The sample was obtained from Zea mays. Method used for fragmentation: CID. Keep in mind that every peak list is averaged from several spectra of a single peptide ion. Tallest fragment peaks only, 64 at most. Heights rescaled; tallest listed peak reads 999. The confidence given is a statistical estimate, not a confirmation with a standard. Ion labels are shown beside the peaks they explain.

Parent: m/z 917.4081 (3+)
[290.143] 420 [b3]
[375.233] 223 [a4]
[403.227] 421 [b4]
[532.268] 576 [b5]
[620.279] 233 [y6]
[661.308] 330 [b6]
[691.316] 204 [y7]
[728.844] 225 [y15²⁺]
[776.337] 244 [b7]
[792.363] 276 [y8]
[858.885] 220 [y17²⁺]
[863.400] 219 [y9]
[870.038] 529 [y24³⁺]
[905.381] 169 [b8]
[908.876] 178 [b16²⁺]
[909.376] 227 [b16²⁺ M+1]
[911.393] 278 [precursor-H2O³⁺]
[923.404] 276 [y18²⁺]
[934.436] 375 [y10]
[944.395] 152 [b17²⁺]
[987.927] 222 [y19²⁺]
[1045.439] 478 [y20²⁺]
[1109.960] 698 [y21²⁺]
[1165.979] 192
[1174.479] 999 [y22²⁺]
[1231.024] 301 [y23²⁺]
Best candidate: AAFLEEDEEMENAHSIAATAGDTEAK
Est. probability: 0.99
Runners-up: none
Modified residues: none
Formula: C114H176N30O47S
Calculated monoisotopic mass: 2749.2025 Da
Explained intensity: 98%
Cleavages seen: 14 of 25